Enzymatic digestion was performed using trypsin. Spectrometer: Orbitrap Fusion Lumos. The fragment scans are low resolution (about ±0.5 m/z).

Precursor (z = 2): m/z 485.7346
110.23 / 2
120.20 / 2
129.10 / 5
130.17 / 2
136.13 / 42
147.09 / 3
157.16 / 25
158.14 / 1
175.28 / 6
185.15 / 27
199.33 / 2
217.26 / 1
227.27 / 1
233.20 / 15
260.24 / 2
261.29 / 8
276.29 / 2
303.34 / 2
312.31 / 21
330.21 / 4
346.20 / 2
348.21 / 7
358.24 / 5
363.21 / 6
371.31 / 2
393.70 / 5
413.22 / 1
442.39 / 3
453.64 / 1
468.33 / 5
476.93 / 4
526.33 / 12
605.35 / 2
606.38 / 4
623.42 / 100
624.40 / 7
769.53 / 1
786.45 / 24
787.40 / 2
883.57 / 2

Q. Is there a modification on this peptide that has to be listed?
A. No reportable modification.

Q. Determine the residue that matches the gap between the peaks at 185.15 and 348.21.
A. Taking the difference yields 163.06, in agreement with tyrosine (Y), residue mass 163.06.

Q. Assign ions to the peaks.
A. 175.28 is y1, 363.21 is y3, 526.33 is y4, 623.42 is y5, 312.31 is y5++, 786.45 is y6, 393.70 is y6++, 442.39 is y7++, 185.15 is b2, 348.21 is b3, 346.20 is y3-NH3, 605.35 is y5-H2O, 606.38 is y5-NH3, 330.21 is b3-H2O, 157.16 is a2 or y1-H2O, 476.93 is precursor-H2O++, 136.13 is Imm-Y, 624.40 is y5 13C, 787.40 is y6 13C

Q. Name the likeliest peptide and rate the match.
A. SPYPYSTR
Estimated confidence: 99%

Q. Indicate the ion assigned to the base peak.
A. Ion y5 is the peak at m/z 623.42: the last 5 residues (PYSTR), charge 1+.

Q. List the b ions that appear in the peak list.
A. b2 and b3.

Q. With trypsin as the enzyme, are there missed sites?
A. There are none.